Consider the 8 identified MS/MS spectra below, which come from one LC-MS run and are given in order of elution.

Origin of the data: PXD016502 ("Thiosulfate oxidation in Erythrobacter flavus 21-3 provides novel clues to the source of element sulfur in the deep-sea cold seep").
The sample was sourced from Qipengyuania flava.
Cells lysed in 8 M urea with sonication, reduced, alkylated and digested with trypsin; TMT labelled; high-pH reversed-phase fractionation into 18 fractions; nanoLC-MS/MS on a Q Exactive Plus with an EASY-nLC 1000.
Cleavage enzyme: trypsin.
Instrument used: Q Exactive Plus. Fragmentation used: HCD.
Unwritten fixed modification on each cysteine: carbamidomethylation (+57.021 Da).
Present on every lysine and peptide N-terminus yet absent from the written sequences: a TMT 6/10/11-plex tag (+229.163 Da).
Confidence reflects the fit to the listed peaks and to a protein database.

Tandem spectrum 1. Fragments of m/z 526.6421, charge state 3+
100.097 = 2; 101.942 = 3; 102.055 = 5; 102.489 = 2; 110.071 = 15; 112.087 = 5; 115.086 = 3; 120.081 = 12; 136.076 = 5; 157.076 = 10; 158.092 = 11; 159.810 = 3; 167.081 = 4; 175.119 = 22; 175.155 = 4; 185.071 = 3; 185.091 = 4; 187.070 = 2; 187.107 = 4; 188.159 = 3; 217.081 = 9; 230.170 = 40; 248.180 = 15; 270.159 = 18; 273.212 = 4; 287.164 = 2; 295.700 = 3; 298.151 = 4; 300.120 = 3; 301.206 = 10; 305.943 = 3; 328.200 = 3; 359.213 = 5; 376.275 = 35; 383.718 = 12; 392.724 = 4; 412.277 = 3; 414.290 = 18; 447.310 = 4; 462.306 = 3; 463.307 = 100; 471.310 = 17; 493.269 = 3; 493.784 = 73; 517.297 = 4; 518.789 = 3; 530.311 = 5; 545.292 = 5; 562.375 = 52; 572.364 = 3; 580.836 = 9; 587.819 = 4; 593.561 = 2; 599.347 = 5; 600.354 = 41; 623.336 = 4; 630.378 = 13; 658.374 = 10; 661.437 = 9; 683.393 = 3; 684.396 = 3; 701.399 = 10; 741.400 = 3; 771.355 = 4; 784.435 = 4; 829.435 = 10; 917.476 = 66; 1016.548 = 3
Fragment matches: 376.275 (y1 +K), 463.307 (y2 +S), 562.375 (y3 +V), 661.437 (y4 +V), 301.206 (b1 +A), 414.290 (b2 +I), 471.310 (b3 +G), 600.354 (b4 +E), 701.399 (b5 +T), 917.476 (b7 +TD), 1016.548 (b8 +V), 683.393 (b5-H2O), 784.435 (b6-H2O), 273.212 (a1), 187.070 (internal GE), 187.107 (internal VS), 217.081 (internal TD), 102.055 (immonium E), 230.170 (tag ion)
Candidates:
1) AIGETTDVVSK, 0.99
Modified residues: only the fixed ones
Elemental formula: C63[13C]8H122N14[15N]2O23
Matched intensity: 55%
Bonds covered: 9 of 10
Source protein: Histidine--tRNA ligase (hisS, A0A3T1CEF0)

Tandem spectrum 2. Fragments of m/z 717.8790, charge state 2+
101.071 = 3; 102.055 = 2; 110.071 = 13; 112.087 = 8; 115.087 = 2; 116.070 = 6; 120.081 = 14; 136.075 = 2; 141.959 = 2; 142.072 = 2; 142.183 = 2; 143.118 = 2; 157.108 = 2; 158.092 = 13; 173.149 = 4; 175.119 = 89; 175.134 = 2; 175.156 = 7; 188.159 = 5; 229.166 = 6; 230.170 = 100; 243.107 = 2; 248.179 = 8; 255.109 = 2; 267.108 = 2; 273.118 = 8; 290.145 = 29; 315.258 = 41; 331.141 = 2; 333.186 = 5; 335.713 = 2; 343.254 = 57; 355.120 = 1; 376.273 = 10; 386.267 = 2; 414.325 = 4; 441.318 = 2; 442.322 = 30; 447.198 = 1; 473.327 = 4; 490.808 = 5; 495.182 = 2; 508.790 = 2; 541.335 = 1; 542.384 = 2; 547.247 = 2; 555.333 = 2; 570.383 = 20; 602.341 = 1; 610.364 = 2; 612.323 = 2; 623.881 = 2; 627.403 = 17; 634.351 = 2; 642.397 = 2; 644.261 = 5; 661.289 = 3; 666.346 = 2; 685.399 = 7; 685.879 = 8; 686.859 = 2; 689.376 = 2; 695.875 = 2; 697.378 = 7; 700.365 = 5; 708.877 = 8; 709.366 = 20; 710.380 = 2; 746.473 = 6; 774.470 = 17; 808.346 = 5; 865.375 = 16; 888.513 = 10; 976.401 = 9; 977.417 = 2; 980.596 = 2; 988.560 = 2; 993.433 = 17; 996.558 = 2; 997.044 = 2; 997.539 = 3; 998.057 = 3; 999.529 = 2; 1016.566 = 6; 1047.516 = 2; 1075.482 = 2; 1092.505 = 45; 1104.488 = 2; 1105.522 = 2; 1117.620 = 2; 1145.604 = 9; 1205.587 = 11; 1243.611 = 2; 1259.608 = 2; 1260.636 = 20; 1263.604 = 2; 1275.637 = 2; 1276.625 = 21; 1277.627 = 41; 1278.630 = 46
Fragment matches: 175.119 (y1 +R), 290.145 (y2 +D), 547.247 (y4 +QE), 661.289 (y5 +N), 865.375 (y7 +GF), 993.433 (y8 +Q), 1092.505 (y9 +V), 343.254 (b1 +I), 442.322 (b2 +V), 570.383 (b3 +Q), 627.403 (b4 +G), 774.470 (b5 +F), 888.513 (b6 +N), 1016.566 (b7 +Q), 1145.604 (b8 +E), 1260.636 (b9 +D), 157.108 (y1-H2O), 158.092 (y1-NH3), 273.118 (y2-NH3), 644.261 (y5-NH3), 976.401 (y8-NH3), 1075.482 (y9-NH3), 1243.611 (b9-NH3), 315.258 (a1), 414.325 (a2), 542.384 (a3), 746.473 (a5), 1117.620 (a8), 708.877 (precursor-H2O 2+), 709.366 (precursor-NH3 2+), 243.107 (internal NQ), 447.198 (internal QGFN), 101.071 (immonium Q), 102.055 (immonium E), 112.087 (immonium R-NH3), 120.081 (immonium F), 230.170 (tag ion)
Candidates:
1) IVQGFNQEDR, 0.99
Modified residues: only the fixed ones
Elemental formula: C59[13C]4H100N17[15N]O20
Matched intensity: 68%
Bonds covered: 9 of 9

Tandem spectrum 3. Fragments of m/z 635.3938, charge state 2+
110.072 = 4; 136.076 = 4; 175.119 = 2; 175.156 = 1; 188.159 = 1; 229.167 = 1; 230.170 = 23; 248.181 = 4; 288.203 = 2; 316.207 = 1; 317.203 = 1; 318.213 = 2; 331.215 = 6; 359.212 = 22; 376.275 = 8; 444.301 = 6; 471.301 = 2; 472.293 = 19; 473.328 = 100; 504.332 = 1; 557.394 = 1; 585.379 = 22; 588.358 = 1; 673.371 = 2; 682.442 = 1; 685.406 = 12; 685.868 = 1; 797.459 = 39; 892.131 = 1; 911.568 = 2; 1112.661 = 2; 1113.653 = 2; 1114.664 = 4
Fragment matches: 376.275 (y1 +K), 473.328 (y2 +P), 588.358 (y3 +D), 685.406 (y4 +P), 911.568 (y6 +IL), 359.212 (b1 +E), 472.293 (b2 +I), 585.379 (b3 +L), 797.459 (b5 +PD), 331.215 (a1), 444.301 (a2), 230.170 (tag ion)
Candidates:
1) EILPDPK, 0.99
Modified residues: only the fixed ones
Elemental formula: C53[13C]8H102N10[15N]2O16
Matched intensity: 87%
Bonds covered: 6 of 6
Source protein: Small ribosomal subunit protein uS7 (rpsG, A0A222EY10)

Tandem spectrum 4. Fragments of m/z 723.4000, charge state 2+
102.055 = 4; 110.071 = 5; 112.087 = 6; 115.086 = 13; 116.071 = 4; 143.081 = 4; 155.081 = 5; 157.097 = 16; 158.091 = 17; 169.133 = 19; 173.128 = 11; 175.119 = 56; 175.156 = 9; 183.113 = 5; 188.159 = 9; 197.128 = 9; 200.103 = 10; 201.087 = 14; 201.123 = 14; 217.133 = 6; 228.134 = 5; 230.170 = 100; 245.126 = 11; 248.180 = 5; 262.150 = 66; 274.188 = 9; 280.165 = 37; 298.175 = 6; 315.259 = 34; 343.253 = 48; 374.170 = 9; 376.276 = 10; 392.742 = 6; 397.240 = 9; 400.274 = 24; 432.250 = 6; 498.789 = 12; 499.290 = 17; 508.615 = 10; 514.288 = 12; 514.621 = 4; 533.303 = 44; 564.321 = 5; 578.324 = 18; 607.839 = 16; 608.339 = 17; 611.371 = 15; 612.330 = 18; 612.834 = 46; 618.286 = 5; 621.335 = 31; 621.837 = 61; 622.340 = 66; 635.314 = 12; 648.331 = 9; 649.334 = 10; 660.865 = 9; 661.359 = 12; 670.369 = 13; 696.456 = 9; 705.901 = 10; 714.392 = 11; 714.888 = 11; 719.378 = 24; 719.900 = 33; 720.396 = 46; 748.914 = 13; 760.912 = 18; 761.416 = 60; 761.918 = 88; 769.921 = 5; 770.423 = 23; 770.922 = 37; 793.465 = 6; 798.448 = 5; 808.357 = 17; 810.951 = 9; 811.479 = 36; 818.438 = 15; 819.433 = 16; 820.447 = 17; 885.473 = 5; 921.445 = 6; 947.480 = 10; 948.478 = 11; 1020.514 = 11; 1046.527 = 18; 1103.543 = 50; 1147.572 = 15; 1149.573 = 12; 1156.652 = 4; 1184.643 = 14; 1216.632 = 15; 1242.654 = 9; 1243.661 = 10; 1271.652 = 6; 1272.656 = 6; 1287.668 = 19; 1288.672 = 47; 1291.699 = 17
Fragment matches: 175.119 (y1 +R), 262.150 (y2 +S), 635.314 (y5 +PFE), 1046.527 (y9), 1103.543 (y10 +G), 343.253 (b1 +L), 400.274 (b2 +G), 611.371 (b4 +PN), 811.479 (b6 +IS), 1184.643 (b9 +PFE), 158.091 (y1-NH3), 245.126 (y2-NH3), 374.170 (y3-NH3), 618.286 (y5-NH3), 315.259 (a1), 1156.652 (a9), 714.392 (precursor-H2O 2+), 714.888 (precursor-NH3 2+), 280.165 (internal ISP-H2O), 298.175 (internal ISP), 102.055 (immonium E), 112.087 (immonium R-NH3), 230.170 (tag ion)
Candidates:
1) LGPNISPFESR, 0.99
Modified residues: only the fixed ones
Elemental formula: C62[13C]4H105N16[15N]O19
Matched intensity: 32%
Bonds covered: 6 of 10

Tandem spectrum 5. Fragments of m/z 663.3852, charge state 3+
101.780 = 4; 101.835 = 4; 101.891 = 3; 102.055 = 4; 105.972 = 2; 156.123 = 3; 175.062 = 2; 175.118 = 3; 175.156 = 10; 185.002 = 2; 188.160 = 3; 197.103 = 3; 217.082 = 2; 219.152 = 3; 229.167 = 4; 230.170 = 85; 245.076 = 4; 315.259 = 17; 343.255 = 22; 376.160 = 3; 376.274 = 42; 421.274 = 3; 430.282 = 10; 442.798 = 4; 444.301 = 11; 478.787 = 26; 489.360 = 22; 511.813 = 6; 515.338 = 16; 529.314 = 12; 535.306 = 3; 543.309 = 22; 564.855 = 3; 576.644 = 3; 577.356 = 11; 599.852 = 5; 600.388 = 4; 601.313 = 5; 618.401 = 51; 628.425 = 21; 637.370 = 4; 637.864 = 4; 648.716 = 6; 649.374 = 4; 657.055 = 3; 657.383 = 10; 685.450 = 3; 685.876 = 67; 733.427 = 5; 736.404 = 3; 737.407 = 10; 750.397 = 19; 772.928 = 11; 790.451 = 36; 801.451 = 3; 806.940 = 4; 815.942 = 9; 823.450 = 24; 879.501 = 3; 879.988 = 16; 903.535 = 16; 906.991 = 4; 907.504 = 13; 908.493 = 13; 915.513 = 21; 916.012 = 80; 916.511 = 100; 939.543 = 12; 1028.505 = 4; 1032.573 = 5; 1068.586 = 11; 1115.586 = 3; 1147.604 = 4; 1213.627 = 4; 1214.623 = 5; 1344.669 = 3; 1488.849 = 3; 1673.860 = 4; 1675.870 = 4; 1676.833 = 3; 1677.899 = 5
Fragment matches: 376.274 (y1 +K), 489.360 (y2 +L), 618.401 (y3 +E), 733.427 (y4 +D), 790.451 (y5 +G), 903.535 (y6 +I), 1032.573 (y7 +E), 1147.604 (y8 +D), 737.407 (y11 2+ +LGR), 772.928 (y12 2+ +A), 823.450 (y13 2+ +T), 343.255 (b1 +L), 444.301 (b2 +T), 515.338 (b3 +A), 628.425 (b4 +L), 685.450 (b5 +G), 421.274 (b6 2+ +R), 478.787 (b7 2+ +D), 543.309 (b8 2+ +E), 599.852 (b9 2+ +I), 685.876 (b11 2+ +GD), 750.397 (b12 2+ +E), 806.940 (b13 2+ +L), 600.388 (y3-H2O), 939.543 (b7-NH3), 1068.586 (b8-NH3), 315.259 (a1), 657.383 (precursor-H2O 3+), 217.082 (internal DE-CO), 245.076 (internal DE), 102.055 (immonium E), 230.170 (tag ion)
Candidates:
1) LTALGRDEIGDELK, 0.99
Modified residues: only the fixed ones
Elemental formula: C81[13C]8H152N20[15N]2O28
Matched intensity: 58%
Bonds covered: 13 of 13
Source protein: DNA gyrase subunit A (gyrA, A0A3T1CIX4)

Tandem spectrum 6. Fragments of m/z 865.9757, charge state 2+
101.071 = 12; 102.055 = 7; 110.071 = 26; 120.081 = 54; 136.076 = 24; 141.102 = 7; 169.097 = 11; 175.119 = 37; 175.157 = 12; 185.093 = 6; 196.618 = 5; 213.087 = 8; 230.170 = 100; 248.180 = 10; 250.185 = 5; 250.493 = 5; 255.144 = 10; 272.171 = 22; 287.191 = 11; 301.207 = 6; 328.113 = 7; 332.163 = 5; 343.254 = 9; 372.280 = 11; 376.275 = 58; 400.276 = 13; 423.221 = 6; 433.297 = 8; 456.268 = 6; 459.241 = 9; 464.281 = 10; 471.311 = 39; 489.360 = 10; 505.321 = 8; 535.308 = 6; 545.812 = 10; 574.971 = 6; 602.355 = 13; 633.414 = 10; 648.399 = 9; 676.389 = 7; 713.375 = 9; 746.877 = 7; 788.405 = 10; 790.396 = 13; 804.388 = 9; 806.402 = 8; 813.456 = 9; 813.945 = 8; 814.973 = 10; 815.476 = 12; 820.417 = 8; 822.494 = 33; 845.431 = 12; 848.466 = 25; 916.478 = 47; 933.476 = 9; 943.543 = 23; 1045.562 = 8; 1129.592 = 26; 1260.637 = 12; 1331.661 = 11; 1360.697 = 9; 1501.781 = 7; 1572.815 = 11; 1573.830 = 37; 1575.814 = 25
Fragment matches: 175.119 (y1 +R), 272.171 (y2 +P), 815.476 (y7), 943.543 (y9 +GA), 1129.592 (y11 +GE), 1260.637 (y12 +M), 1331.661 (y13 +A), 287.191 (b1 +G), 400.276 (b2 +L), 471.311 (b3 +A), 602.355 (b4 +M), 788.405 (b6 +GE), 845.431 (b7 +G), 916.478 (b8 +A), 1360.697 (b12), 255.144 (y2-NH3), 372.280 (a2), 102.055 (immonium E), 136.076 (immonium Y), 230.170 (tag ion)
Candidates:
1) GLAMGEGAPAYLVPR, 0.99
Modified residues: only the fixed ones
Elemental formula: C75[13C]4H128N19[15N]O21S
Matched intensity: 43%
Bonds covered: 10 of 14

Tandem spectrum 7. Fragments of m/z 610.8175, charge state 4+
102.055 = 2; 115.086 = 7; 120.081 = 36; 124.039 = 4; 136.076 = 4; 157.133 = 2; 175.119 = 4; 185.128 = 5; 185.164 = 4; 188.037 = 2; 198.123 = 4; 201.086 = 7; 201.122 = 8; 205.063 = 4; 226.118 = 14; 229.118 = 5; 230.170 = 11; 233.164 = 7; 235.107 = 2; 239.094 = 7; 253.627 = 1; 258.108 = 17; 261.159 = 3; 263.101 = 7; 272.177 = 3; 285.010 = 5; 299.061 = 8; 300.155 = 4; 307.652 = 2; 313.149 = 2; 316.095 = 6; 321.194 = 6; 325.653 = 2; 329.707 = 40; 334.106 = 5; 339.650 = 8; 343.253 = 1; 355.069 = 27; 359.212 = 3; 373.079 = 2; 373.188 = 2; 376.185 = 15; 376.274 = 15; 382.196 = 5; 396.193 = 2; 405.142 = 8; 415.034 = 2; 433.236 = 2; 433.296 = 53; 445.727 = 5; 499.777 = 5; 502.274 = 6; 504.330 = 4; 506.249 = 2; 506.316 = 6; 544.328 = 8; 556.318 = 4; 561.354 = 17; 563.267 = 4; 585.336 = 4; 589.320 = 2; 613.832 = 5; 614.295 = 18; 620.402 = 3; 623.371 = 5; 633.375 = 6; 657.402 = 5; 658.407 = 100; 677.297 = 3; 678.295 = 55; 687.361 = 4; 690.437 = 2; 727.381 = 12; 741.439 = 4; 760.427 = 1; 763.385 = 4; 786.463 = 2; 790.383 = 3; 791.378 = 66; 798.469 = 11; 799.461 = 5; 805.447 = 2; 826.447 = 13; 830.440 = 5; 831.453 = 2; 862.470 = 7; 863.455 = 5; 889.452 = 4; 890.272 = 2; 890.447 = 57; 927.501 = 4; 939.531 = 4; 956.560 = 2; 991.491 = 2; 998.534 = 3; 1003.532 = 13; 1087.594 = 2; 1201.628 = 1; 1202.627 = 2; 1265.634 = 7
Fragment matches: 376.274 (y1 +K), 433.296 (y2 +G), 561.354 (y3 +Q), 658.407 (y4 +P), 329.707 (y4 2+), 805.447 (y5 +M[+15.9949]), 862.470 (y6 +G), 359.212 (b1 +E), 506.249 (b2 +M[+15.9949]), 563.267 (b3 +G), 678.295 (b4 +D), 791.378 (b5 +I), 890.447 (b6 +V), 1003.532 (b7 +L), 1265.634 (b9 +FD), 544.328 (y3-NH3), 321.194 (y4-NH3 2+), 741.439 (y5-CH4SO), 798.469 (y6-CH4SO), 927.501 (y7-CH4SO), 614.295 (b4-CH4SO), 727.381 (b5-CH4SO), 826.447 (b6-CH4SO), 939.531 (b7-CH4SO), 1201.628 (b9-CH4SO), 763.385 (a5), 157.133 (internal IA-CO), 185.128 (internal IA), 198.123 (internal PQ-CO), 201.086 (internal AE), 201.122 (internal DI-CO), 205.063 (internal M[+15.9949]G), 226.118 (internal PQ), 229.118 (internal DI), 233.164 (internal LF-CO), 235.107 (internal FD-CO), 258.108 (internal AEG), 261.159 (internal LF), 263.101 (internal FD), 300.155 (internal DIA), 316.095 (internal EGM[+15.9949]-H2O), 334.106 (internal EGM[+15.9949]), 376.185 (internal LFD), 405.142 (internal AEGM[+15.9949]), 102.055 (immonium E), 120.081 (immonium F), 230.170 (tag ion), 1202.627 (b9-CH4SO isotope)
Candidates:
1) EM[+15.9949]GDIVLFDIAEGM[+15.9949]PQGK, 0.99
Modified residues: oxidation on M2 and oxidation on M14
Elemental formula: C101[13C]8H176N22[15N]2O34S2
Matched intensity: 77%
Bonds covered: 14 of 17
Source protein: Malate dehydrogenase (mdh, A0A222ETL9)

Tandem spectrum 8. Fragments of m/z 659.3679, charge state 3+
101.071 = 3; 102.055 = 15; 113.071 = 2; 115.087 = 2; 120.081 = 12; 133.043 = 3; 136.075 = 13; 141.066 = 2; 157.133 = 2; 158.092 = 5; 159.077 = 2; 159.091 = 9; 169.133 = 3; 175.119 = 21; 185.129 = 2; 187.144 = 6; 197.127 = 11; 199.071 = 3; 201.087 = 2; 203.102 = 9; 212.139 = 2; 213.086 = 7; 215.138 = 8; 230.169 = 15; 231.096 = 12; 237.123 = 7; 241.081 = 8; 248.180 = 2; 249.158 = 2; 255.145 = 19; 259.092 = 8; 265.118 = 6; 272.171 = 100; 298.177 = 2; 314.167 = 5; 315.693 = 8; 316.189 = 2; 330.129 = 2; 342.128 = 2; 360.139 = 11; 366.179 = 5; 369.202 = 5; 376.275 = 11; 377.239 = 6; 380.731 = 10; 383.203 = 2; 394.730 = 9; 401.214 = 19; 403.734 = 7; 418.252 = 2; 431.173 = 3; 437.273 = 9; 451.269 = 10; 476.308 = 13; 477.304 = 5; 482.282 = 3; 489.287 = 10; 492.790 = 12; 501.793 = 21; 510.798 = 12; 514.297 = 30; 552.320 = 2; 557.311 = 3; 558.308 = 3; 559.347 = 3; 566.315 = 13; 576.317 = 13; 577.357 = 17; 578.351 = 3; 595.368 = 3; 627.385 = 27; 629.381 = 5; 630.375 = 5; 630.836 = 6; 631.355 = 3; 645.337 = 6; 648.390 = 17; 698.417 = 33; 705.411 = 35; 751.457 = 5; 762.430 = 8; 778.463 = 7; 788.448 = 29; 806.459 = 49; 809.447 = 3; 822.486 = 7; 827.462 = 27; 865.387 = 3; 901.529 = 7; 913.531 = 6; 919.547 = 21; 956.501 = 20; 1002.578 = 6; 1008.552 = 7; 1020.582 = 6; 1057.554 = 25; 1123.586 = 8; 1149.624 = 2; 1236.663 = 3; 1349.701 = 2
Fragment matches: 175.119 (y1 +R), 272.171 (y2 +P), 401.214 (y3 +E), 514.297 (y4 +L), 627.385 (y5 +L), 698.417 (y6 +A), 827.462 (y7 +E), 956.501 (y8 +E), 1057.554 (y9 +T), 377.239 (b1 +F), 476.308 (b2 +V), 577.357 (b3 +T), 648.390 (b4 +A), 705.411 (b5 +G), 806.459 (b6 +T), 919.547 (b7 +L), 1020.582 (b8 +T), 1149.624 (b9 +E), 1349.701 (b11 +EA), 158.092 (y1-NH3), 255.145 (y2-NH3), 383.203 (y3-H2O), 809.447 (y7-H2O), 559.347 (b3-H2O), 630.375 (b4-H2O), 788.448 (b6-H2O), 901.529 (b7-H2O), 1002.578 (b8-H2O), 778.463 (a6), 141.066 (internal GT-H2O), 157.133 (internal AL-CO), 159.077 (internal GT), 185.129 (internal AL), 187.144 (internal TL-CO), 197.127 (internal TL-H2O), 201.087 (internal EA), 203.102 (internal TE-CO), 213.086 (internal TE-H2O), 215.138 (internal TL), 231.096 (internal TE), 241.081 (internal EE-H2O), 259.092 (internal EE), 330.129 (internal EEA), 342.128 (internal TEE-H2O), 360.139 (internal TEE), 431.173 (internal TEEA), 102.055 (immonium E), 120.081 (immonium F), 230.169 (tag ion)
Candidates:
1) FVTAGTLTEEALLEPR, 0.99
Modified residues: only the fixed ones
Elemental formula: C86[13C]4H147N20[15N]O28
Matched intensity: 69%
Bonds covered: 15 of 15
Source protein: DNA mismatch repair protein MutS (mutS, A0A5P6N7Y7)